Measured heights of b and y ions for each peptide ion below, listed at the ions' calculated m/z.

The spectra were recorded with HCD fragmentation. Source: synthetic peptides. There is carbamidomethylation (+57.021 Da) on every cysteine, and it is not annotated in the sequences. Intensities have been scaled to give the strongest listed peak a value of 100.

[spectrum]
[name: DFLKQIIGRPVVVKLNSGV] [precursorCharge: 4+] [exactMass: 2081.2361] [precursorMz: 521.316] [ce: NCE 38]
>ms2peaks
118.086 / 82 [y1]
175.108 / 34 [y2]
262.140 / 15 [y3]
263.103 / 91 [b2]
376.183 / 47 [y4]
376.187 / 47 [b3]
489.267 / 7 [y5]
504.282 / 21 [b4]
506.314 / 6 [y10^2]
536.319 / 17 [b9^2]
569.693 / 10 [y16^3]
569.694 / 10 [b15^3]
584.846 / 10 [b10^2]
607.388 / 4 [y17^3]
612.875 / 100 [y12^2]
617.362 / 33 [y6]
632.340 / 73 [b5]
634.380 / 33 [b11^2]
669.417 / 73 [y13^2]
683.914 / 49 [b12^2]
716.430 / 17 [y7]
725.959 / 31 [y14^2]
733.448 / 37 [b13^2]
745.424 / 40 [b6]
789.988 / 27 [y15^2]
815.499 / 8 [y8]
858.508 / 5 [b7]
1011.620 / 8 [y10]
1071.631 / 6 [b9]

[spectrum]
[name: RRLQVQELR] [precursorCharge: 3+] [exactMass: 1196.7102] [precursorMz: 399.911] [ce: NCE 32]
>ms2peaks
157.108 / 18 [b2^2]
175.119 / 100 [y1]
213.650 / 4 [b3^2]
277.680 / 13 [b4^2]
288.203 / 57 [y2]
327.214 / 10 [b5^2]
391.243 / 43 [b6^2]
417.246 / 43 [y3]
426.294 / 24 [b3]
455.764 / 82 [b7^2]
512.307 / 16 [b8^2]
521.312 / 34 [y8^2]
545.304 / 69 [y4]
644.373 / 27 [y5]
772.431 / 8 [y6]
885.515 / 9 [y7]

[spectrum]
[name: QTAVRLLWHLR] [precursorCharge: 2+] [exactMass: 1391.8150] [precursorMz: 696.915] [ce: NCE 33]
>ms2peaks
175.119 / 100 [y1]
230.114 / 13 [b2]
288.203 / 12 [y2]
400.219 / 10 [b4]
425.262 / 16 [y3]
553.317 / 20 [b9^2]
556.320 / 8 [b5]
609.859 / 14 [b10^2]
611.341 / 17 [y4]
724.425 / 12 [y5]
782.488 / 8 [b7]
837.509 / 24 [y6]
968.568 / 19 [b8]
1105.626 / 18 [b9]
1218.711 / 22 [b10]

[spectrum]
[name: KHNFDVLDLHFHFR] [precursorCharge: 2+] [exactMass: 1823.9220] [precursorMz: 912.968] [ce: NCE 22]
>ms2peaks
175.119 / 5 [y1]
266.161 / 9 [b2]
322.187 / 5 [y2]
380.204 / 4 [b3]
459.246 / 5 [y3]
527.273 / 3 [b4]
606.315 / 8 [y4]
642.299 / 13 [b5]
741.368 / 7 [b6]
743.374 / 7 [y5]
780.391 / 15 [y12^2]
848.921 / 100 [y13^2]
854.452 / 9 [b7]
856.458 / 23 [y6]
969.479 / 21 [b8]
971.485 / 8 [y7]
1082.563 / 6 [b9]
1084.569 / 7 [y8]
1183.637 / 9 [y9]
1219.622 / 5 [b10]
1298.664 / 6 [y10]
1366.690 / 5 [b11]
1445.732 / 5 [y11]
1503.749 / 3 [b12]
1559.775 / 11 [y12]

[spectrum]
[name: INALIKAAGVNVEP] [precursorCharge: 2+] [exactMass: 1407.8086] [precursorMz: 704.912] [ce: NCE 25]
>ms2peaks
116.071 / 79 [y1]
228.134 / 29 [b2]
245.113 / 22 [y2]
299.171 / 40 [b3]
344.182 / 3 [y3]
412.255 / 36 [b4]
458.225 / 6 [y4]
476.303 / 3 [b10^2]
525.340 / 22 [b5]
533.324 / 100 [b11^2]
582.859 / 69 [b12^2]
591.348 / 4 [y12^2]
614.314 / 2 [y6]
647.380 / 39 [b13^2]
653.434 / 4 [b6]
685.352 / 1 [y7]
724.472 / 9 [b7]
756.389 / 1 [y8]
795.509 / 20 [b8]
852.530 / 6 [b9]
884.484 / 9 [y9]
951.599 / 29 [b10]
997.568 / 7 [y10]
1065.641 / 34 [b11]
1110.652 / 4 [y11]
1164.710 / 32 [b12]
1181.689 / 5 [y12]
1293.753 / 37 [b13]

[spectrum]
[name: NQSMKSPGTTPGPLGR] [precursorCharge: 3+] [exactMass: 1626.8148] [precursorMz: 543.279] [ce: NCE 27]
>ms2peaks
175.119 / 7 [y1]
221.642 / 3 [y4^2]
232.140 / 3 [y2]
243.109 / 18 [b2]
298.679 / 59 [y6^2]
330.141 / 3 [b3]
349.203 / 7 [y7^2]
442.277 / 11 [y4]
499.299 / 16 [y5]
520.280 / 4 [y11^2]
584.328 / 3 [y12^2]
596.352 / 100 [y6]
642.306 / 3 [b13^2]
649.848 / 9 [y13^2]
676.308 / 3 [b6]
693.364 / 23 [y14^2]
697.399 / 6 [y7]
727.359 / 5 [b15^2]
931.430 / 4 [b9]
952.521 / 6 [y10]
1032.478 / 9 [b10]

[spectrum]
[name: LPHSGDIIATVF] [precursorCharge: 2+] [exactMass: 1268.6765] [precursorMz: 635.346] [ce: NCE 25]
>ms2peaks
166.086 / 46 [y1]
265.155 / 48 [y2]
348.203 / 5 [b3]
366.202 / 12 [y3]
417.229 / 17 [b8^2]
452.748 / 18 [b9^2]
503.272 / 50 [b10^2]
552.806 / 7 [b11^2]
607.283 / 6 [b6]
720.367 / 23 [b7]
833.452 / 40 [b8]
904.489 / 55 [b9]
1005.536 / 100 [b10]
1104.605 / 21 [b11]

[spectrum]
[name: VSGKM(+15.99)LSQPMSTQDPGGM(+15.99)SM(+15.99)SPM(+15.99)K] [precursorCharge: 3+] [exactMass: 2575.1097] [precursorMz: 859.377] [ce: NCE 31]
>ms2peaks
147.113 / 6 [y1]
187.108 / 7 [b2]
294.148 / 3 [y2]
372.224 / 6 [b4]
391.201 / 26 [y3]
424.221 / 6 [b8^2]
472.747 / 11 [b9^2]
478.233 / 13 [y4]
519.260 / 5 [b5]
535.719 / 100 [y10^2]
538.267 / 4 [b10^2]
593.233 / 9 [y11^2]
632.344 / 17 [b6]
712.300 / 13 [y6]
719.376 / 12 [b7]
847.434 / 68 [b8]
859.398 / 86 [b17^2]
865.349 / 14 [y16^2]
916.357 / 10 [y8]
973.379 / 18 [y9]
1070.432 / 91 [y10]
1075.527 / 14 [b10]
1162.559 / 8 [b11]
1185.458 / 20 [y11]
1313.517 / 4 [y12]
1501.597 / 5 [y14]
1506.693 / 15 [b14]

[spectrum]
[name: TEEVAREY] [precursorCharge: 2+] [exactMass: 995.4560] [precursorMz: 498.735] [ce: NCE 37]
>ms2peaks
182.081 / 6 [y1]
231.098 / 62 [b2]
311.124 / 3 [y2]
319.169 / 1 [y5^2]
343.677 / 1 [b6^2]
360.140 / 13 [b3]
459.209 / 2 [b4]
467.225 / 14 [y3]
538.262 / 56 [y4]
637.330 / 56 [y5]
686.347 / 2 [b6]
766.373 / 100 [y6]
815.389 / 1 [b7]
895.416 / 13 [y7]

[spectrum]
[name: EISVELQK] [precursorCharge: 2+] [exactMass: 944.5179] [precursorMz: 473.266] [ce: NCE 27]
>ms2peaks
147.113 / 30 [y1]
243.134 / 17 [b2]
275.171 / 8 [y2]
352.203 / 17 [y6^2]
388.255 / 14 [y3]
517.298 / 73 [y4]
616.366 / 17 [y5]
703.398 / 100 [y6]

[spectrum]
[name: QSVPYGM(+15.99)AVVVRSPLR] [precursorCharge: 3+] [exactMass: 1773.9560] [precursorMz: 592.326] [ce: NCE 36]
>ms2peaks
175.119 / 34 [y1]
216.098 / 27 [b2]
315.166 / 21 [b3]
385.256 / 6 [y3]
413.767 / 3 [y7^2]
472.288 / 9 [y4]
498.819 / 12 [y9^2]
572.337 / 3 [y10^2]
600.848 / 34 [y11^2]
682.379 / 42 [y12^2]
730.906 / 100 [y13^2]
780.440 / 15 [y14^2]
823.956 / 4 [y15^2]

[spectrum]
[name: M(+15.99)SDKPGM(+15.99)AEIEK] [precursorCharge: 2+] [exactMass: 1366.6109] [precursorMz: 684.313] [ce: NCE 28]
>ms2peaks
147.113 / 28 [y1]
235.075 / 24 [b2]
276.155 / 29 [y2]
350.102 / 28 [b3]
389.239 / 18 [y3]
425.675 / 2 [b8^2]
445.718 / 2 [y8^2]
478.197 / 17 [b4]
490.197 / 19 [b9^2]
509.766 / 15 [y9^2]
518.282 / 4 [y4]
546.739 / 7 [b10^2]
567.279 / 10 [y10^2]
589.319 / 5 [y5]
610.795 / 7 [y11^2]
632.271 / 2 [b6]
779.306 / 3 [b7]
793.376 / 5 [y7]
850.343 / 2 [b8]
890.429 / 100 [y8]
979.386 / 15 [b9]
1018.524 / 13 [y9]
1092.470 / 16 [b10]
1133.551 / 6 [y10]
1220.583 / 4 [y11]
1221.513 / 21 [b11]